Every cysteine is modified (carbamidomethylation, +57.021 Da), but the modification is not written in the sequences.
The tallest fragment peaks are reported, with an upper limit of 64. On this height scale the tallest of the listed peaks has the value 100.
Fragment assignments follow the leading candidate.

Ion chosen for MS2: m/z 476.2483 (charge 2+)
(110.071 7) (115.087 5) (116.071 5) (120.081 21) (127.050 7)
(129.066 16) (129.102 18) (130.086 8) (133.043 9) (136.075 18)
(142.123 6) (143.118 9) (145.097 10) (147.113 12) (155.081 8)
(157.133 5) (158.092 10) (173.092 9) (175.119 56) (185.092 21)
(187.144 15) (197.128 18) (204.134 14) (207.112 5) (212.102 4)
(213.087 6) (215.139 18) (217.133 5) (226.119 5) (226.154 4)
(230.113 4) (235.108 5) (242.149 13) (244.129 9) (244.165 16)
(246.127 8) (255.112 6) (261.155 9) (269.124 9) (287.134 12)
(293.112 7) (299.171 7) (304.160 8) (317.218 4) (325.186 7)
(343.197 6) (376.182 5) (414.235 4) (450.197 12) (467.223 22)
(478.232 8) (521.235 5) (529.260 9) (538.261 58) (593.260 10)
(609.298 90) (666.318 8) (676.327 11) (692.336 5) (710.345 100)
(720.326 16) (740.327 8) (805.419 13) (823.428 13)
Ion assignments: {"175.12": "y1+ +R", "304.16": "y2+ +E", "467.22": "y3+ +Y", "538.26": "y4+ +A", "609.30": "y5+ +A", "710.35": "y6+ +T", "823.43": "y7+ +L", "129.07": "b2+ +GA", "242.15": "b3+ +L", "343.20": "b4+ +T", "414.24": "b5+ +A", "158.09": "y1-NH3+", "287.13": "y2-NH3+", "450.20": "y3-NH3+", "521.24": "y4-NH3+", "692.34": "y6-H2O+", "805.42": "y7-H2O+", "325.19": "b4-H2O+", "145.10": "internal TA-CO", "155.08": "internal TA-H2O", "173.09": "internal TA", "187.14": "internal LT-CO", "197.13": "internal LT-H2O", "207.11": "internal AY-CO", "215.14": "internal LT", "226.12": "internal TAA-H2O", "235.11": "internal AY", "244.13": "internal TAA", "293.11": "internal YE", "136.08": "imm(Y)"}
Match: GALTAAYER
Chance of being right: 99%
Alternatives: none
Modifications: none
Molecular formula: C41H66N12O14
Precursor error: -0.1 ppm
Intensity explained: 66%
Cleavages seen: 7 of 8
Protein match: Exosome RNA helicase MTR4 (LOC126911517, A0A2H1V9T2)
Species: Spodoptera frugiperda
Measured neutral mass: 950.482 Da
Residues the ladder does not order: G1-A2

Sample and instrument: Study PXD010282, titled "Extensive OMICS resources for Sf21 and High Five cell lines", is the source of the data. The study's record names Spodoptera frugiperda and Trichoplusia ni. The sample: strain: Sf21; material: cells; extract: tryptic peptides, high pH reversed-phase prefractionated; method: MaxQuant Andromeda peak list, HCD FTMS. Proteins were cut into peptides with trypsin. Fragment m/z values are singly charged equivalents where a charge could be assigned, and as recorded otherwise.